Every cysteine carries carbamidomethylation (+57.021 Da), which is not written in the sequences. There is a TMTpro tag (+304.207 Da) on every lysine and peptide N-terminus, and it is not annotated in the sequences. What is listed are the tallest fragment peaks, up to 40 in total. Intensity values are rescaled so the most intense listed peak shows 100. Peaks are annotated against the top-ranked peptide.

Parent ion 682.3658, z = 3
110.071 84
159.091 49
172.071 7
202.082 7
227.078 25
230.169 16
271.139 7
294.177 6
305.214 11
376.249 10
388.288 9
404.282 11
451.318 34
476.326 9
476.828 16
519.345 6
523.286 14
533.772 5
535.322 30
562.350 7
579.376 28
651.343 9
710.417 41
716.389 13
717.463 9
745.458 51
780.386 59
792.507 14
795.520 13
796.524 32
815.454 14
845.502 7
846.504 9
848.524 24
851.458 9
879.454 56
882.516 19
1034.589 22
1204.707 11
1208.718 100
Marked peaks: 159.091: immonium W, 271.139: internal GNV, 305.214: tag ion, 376.249: b1, 451.318: y1, 523.286: b2, 562.350: y2-NH3, 579.376: y2, 651.343: b3, 710.417: y3, 716.389: b4-CH4SO, 780.386: b4, 815.454: b5-CH4SO, 851.458: a5, 879.454: b5
Peptide candidates: {"AM(ox)QEVWGNVMQK": "99%"}
Modifications: oxidation on M2 | Chemical formula: C77[13C]14H147N19[15N]4O25S2 | Error: +1.2 ppm | Share of listed intensity explained: 40% | Order taken from the database: W6-V9

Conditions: Cleaved with trypsin. Measurements were performed with Orbitrap Exploris 480 as the instrument. Processing: isotope clusters collapsed and converted to charge 1; other peaks left as measured.